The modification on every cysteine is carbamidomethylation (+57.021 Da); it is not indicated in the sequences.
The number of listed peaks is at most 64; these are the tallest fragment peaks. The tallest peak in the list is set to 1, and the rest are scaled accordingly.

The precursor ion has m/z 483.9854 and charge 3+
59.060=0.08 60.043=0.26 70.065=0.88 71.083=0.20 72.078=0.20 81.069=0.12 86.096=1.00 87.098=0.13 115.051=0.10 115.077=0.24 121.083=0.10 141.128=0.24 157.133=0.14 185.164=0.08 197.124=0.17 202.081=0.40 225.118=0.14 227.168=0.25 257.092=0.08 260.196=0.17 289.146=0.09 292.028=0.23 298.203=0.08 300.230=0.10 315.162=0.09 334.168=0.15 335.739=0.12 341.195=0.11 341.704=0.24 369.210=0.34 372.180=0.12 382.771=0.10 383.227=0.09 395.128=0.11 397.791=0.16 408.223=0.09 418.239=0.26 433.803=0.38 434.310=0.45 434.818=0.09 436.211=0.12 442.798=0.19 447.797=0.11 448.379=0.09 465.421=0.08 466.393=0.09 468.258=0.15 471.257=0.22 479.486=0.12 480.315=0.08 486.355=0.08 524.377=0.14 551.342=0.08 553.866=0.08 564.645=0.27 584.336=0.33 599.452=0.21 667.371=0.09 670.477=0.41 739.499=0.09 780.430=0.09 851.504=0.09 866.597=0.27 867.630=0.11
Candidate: SNIVGLPVALLLLK
Conf.: very high, 99%
Modified residues: none
Monoisotopic mass: 1448.9330 Da
Bonds covered: 8 of 13
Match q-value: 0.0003
Observed mass: 1448.934 Da
Stretches of unproven order: S1-N2, V4-G5, P7-V8, L13-K14
Fragment matches:
m/z 60.043: a1
m/z 70.065: imm(P)
m/z 72.078: imm(V)
m/z 86.096: imm(L/I)
m/z 87.098: imm(L/I)+i
m/z 202.081: b2
m/z 260.196: y2
m/z 300.230: y5(2+)
m/z 315.162: b3
m/z 335.739: y6(2+)
m/z 433.803: y8(2+)
m/z 471.257: b5
m/z 486.355: y4
m/z 584.336: b6
m/z 599.452: y5
m/z 670.477: y6
m/z 851.504: b9
m/z 866.597: y8

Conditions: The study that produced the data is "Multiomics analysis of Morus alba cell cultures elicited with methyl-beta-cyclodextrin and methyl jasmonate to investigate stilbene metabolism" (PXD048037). Organism: Morus alba. Sample conditions: material: suspension culture cells; extract: total protein, phenol extraction, tryptic digest; treatment: control (unelicited); time: 72 h. Peptides were produced with trypsin as the protease. Setup: 6550 iFunnel Q-TOF LC/MS, CID.